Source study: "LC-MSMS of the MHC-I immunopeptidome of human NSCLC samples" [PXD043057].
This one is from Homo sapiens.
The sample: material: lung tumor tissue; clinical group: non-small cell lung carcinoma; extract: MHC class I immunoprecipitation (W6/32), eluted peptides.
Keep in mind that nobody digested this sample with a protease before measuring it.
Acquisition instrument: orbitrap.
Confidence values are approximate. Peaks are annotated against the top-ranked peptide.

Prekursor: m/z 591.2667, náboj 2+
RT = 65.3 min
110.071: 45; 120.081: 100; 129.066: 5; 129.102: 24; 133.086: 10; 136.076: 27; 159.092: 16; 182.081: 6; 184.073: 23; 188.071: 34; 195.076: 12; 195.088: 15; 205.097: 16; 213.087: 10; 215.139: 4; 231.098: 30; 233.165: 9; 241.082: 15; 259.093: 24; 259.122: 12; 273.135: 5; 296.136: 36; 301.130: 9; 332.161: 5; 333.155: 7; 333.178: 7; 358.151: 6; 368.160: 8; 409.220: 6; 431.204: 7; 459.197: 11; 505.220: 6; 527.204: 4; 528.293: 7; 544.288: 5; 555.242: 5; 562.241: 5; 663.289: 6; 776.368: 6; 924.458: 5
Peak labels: 205.097 (y1); 368.160 (y2); 505.220 (y3); 562.241 (y4); 663.289 (y5); 776.368 (y6); 259.093 (b2); 241.082 (b2-H2O); 231.098 (a2); 195.088 (internal GH); 215.139 (internal LT); 273.135 (internal HY-CO); 296.136 (internal TGH); 301.130 (internal HY); 358.151 (internal GHY); 409.220 (internal LTGH); 459.197 (internal TGHY); 110.071 (imm. H); 120.081 (imm. F); 136.076 (imm. Y); 159.092 (imm. W)
Best candidate: EEFLTGHYW
Confidence in the match: 99%
Alternatives: none
Molecular formula: C57H72N12O16
Theoretical neutral mass: 1180.5189 Da
Mass error: -0.1 ppm
Intensity explained: 67%
Bonds covered: 7 of 8
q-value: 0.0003
Protein: Protein phosphatase 1M (PPM1M, Q96MI6)
Precursor neutral mass: 1180.519 Da